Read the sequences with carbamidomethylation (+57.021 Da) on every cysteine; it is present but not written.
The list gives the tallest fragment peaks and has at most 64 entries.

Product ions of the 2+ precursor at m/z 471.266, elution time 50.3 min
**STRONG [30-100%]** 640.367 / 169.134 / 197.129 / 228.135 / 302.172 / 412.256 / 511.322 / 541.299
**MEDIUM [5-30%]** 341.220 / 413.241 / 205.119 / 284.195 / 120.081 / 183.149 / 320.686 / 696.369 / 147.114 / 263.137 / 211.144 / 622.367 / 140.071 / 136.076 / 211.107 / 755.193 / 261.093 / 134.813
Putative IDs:
#1 VQLAVEPVS (prob. 0.99)
Mods: none
Calculated monoisotopic mass: 940.5229 Da
Matched intensity: 70%
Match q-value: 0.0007
Source protein: DNA, SC011 (AO090011000343, Q2U0Q6)
Location: 162-170
Taxon: Aspergillus oryzae
Residues the ladder does not order: V1-Q2, V8-S9
Explained peaks: 169.134 is internal PV-28, 197.129 is internal PV, 205.119 is y2, 211.107 is b2-17, 228.135 is b2, 284.195 is internal LAV, 302.172 is y3, 341.220 is b3, 412.256 is b4, 413.241 is internal LAVE, 511.322 is b5, 640.367 is b6

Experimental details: Species listed for the study: Lathyrus oleraceus and Aspergillus oryzae RIB40. Conditions of this sample: material: aqueous extract of colonized pea; time: 7 days; medium: whole yellow pea (solid-state fermentation). Protease: trypsin. Mass spectrometer used: Orbitrap Exploris 480.